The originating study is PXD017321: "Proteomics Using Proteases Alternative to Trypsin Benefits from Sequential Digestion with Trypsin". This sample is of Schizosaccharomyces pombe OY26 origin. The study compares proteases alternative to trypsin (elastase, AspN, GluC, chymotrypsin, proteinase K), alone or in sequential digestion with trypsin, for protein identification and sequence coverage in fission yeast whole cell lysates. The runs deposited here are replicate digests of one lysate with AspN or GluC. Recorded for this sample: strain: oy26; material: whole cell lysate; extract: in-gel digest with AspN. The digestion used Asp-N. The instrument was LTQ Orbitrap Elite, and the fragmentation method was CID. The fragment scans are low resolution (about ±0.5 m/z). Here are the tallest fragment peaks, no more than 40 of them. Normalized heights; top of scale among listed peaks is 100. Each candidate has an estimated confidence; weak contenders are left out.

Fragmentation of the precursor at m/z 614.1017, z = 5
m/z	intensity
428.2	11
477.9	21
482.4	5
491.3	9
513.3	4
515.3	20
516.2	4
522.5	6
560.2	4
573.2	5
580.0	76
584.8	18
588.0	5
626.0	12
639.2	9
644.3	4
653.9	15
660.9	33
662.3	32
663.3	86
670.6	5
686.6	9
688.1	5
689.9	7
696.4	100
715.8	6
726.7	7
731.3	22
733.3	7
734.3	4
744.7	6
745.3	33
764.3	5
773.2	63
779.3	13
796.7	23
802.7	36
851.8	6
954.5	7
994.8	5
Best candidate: DC[Carbamidomethyl]NKINVHPRHPYAGNLVFTAFSGSHQ
Probability correct: 0.90
PTMs: carbamidomethylation on C2
Calculated monoisotopic mass: 3065.4679 Da
Precursor error: +1.4 ppm
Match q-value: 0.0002
Protein match: 2-isopropylmalate synthase (leu3, O59736)
Location: 331-357
Precursor neutral mass: 3065.472 Da
Residues the ladder does not order: D1-N6, V7-H11, P12-L17, V18-T20, G24-Q27
Ion assignments: 428.2: y4, 491.3: b8(2+) or y9(2+), 515.3: y5, 516.2: y5 iso1, 644.3: y6-H2O, 662.3: y6, 663.3: b17(3+), 686.6: b11(2+), 696.4: y19(3+) or b18(3+), 733.3: y7, 734.3: y7 iso1, 745.3: b6, 802.7: b21(3+)